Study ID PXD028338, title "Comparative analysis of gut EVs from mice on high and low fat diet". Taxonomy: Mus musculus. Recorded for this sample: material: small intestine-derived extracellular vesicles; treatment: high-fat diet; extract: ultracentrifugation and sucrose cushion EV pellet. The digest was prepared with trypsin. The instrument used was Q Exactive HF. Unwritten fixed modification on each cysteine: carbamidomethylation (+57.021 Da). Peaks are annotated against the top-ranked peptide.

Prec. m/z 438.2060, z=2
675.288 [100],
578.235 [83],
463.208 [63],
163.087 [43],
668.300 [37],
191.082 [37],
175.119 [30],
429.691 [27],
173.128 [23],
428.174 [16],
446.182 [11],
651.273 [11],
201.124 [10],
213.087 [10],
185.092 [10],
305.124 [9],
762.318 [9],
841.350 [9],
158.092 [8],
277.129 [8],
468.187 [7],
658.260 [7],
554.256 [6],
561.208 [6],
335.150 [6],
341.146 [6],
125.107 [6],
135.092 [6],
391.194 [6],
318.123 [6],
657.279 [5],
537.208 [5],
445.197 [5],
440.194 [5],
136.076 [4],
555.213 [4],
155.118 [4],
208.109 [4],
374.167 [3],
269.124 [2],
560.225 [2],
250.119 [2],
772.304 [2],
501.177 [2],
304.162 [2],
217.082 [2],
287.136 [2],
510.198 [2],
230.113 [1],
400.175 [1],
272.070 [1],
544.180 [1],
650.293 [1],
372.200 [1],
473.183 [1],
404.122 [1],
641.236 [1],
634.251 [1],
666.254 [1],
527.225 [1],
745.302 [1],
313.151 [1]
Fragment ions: 675.288 -> y5 | 578.235 -> y4 | 463.208 -> y3 | 175.119 -> y1 | 429.691 -> prec-NH3 2+ | 173.128 -> a2 | 428.174 -> int. SPDQ | 446.182 -> y3-NH3 | 201.124 -> b2 | 213.087 -> int. PD | 185.092 -> int. SP | 762.318 -> y6 | 158.092 -> y1-NH3 | 658.260 -> y5-NH3 | 561.208 -> y4-NH3 | 335.150 -> y2 | 341.146 -> int. PDQ | 318.123 -> y2-NH3 | 657.279 -> y5-H2O | 445.197 -> y3-H2O | 560.225 -> y4-H2O | 501.177 -> int. PDQC | 404.122 -> int. DQC
Interpretation: LSPDQCR (0.99)
PTMs: only the fixed ones; Theoretical neutral mass: 874.3967 Da; Error: +0.9 ppm; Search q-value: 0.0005; Protein: Acylamino-acid-releasing enzyme (Apeh, Q8R146); Protein positions: 307-313; Order taken from the database: none